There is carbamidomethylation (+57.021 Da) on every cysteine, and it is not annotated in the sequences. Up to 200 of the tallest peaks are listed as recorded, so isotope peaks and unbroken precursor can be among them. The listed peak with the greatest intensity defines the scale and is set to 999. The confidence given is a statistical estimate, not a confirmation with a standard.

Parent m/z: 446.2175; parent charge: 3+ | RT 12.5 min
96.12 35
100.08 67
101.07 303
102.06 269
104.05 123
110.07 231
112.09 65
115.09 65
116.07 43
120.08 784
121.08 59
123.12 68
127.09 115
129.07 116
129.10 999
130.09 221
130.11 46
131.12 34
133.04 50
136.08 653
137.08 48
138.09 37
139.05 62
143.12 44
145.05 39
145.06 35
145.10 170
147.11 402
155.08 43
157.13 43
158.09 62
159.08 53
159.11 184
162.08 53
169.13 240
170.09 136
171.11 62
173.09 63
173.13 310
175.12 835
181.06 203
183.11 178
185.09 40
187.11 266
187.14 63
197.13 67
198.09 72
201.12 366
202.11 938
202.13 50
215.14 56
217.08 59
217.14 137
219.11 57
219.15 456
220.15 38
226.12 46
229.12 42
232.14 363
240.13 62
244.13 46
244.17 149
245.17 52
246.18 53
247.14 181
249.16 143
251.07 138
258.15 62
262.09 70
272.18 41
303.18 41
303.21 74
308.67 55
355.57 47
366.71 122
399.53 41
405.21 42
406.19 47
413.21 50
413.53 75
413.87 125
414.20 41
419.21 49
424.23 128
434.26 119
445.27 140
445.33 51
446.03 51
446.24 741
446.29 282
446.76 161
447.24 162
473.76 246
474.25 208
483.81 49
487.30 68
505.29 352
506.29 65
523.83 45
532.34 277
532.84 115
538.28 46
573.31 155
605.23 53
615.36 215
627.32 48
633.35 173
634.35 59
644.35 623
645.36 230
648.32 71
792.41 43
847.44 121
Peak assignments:
| m/z | ion |
|---|---|
| 175.12 | y1 |
| 303.21 | y2 |
| 434.26 | y3 |
| 505.29 | y4 |
| 633.35 | y5 |
| 366.71 | y6 2+ |
| 847.44 | y7 |
| 424.23 | y7 2+ |
| 473.76 | y8 2+ |
| 538.28 | y9 2+ |
| 262.09 | b2 |
| 605.23 | b5 |
| 158.09 | y1-NH3 |
| 308.67 | y5-NH3 2+ |
| 198.09 | b2-CH4SO |
| 101.07 | Imm-Q |
| 102.06 | Imm-E |
| 104.05 | Imm-M |
| 112.09 | Imm-R-NH3 |
| 506.29 | y4 M+1 |
| 634.35 | y5 M+1 |
Peptide: NM(ox)EVDVQAMKR
Estimated confidence: near certain
Not ruled out: none found
Modified residues: oxidation on M2
Theoretical neutral mass: 1335.6275 Da
Mass error: +2.4 ppm
Explained intensity: 19%
Bond coverage: 9 of 10
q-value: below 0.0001
Protein's organism: Mus musculus
Measured neutral mass: 1335.631 Da
Order not shown by the fragments: N1-M2

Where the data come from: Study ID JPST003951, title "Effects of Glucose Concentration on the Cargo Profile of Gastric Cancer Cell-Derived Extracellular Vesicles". Source organism: Mus musculus. Experimental condition: strain: GAN-KP gastric cancer cells; material: extracellular vesicles from conditioned medium. Cleavage enzyme: trypsin. What were the spectra measured on? Q Exactive.